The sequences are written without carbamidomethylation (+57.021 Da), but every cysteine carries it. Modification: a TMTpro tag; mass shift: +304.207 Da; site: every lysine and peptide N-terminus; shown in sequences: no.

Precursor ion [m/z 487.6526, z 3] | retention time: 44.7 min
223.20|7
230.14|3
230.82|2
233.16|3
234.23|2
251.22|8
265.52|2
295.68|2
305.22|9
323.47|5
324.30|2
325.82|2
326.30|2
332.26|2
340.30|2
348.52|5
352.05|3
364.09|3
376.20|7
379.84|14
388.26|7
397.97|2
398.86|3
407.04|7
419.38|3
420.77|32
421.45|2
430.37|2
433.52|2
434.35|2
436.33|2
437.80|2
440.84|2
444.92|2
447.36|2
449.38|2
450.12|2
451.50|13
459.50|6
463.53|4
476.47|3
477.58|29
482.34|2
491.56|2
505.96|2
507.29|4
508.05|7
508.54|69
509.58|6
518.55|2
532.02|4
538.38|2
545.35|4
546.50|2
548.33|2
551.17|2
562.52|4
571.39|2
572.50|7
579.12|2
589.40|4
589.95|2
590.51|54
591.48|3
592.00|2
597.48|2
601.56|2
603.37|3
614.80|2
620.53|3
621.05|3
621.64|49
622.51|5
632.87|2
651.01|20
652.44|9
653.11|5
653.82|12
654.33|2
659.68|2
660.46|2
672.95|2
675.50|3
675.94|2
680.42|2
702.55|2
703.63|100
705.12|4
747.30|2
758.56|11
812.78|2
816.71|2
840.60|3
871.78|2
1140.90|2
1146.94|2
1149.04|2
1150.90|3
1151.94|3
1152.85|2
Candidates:
1. ATILHLGK	confident
Modified residues: only the fixed ones | Molecular formula: C55[13C]14H119N13[15N]4O16 | Mass error: -0.8 ppm | Matched intensity: 60% | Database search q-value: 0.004 | Source protein: Coatomer subunit beta (Copb1, Q9JIF7) | Taxon: Mus musculus | Peptide ends: one end was not made by the enzyme | Order not shown by the fragments: A1-I3
Peak assignments: b4 at 703.63 | y2 at 508.54 | b3 at 590.51 | y3 at 621.64 | b5^2+ at 420.77 | b6^2+ or b2 at 477.58 | y4^2+ at 379.84 | y1 at 451.50 | y4 at 758.56 | b3-H2O at 572.50 | b2-H2O at 459.50 | y2 iso1 at 509.58 | y3 iso1 at 622.51 | a3 at 562.52 | b3 iso1 at 591.48 | b5 at 840.60 | b7^2+ at 505.96

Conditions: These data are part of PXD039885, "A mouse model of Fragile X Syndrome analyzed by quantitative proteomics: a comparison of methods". Source organism: Mus musculus. The protease here was trypsin. These are HCD spectra acquired on Orbitrap Eclipse. Fragment m/z values are accurate only to about 0.5.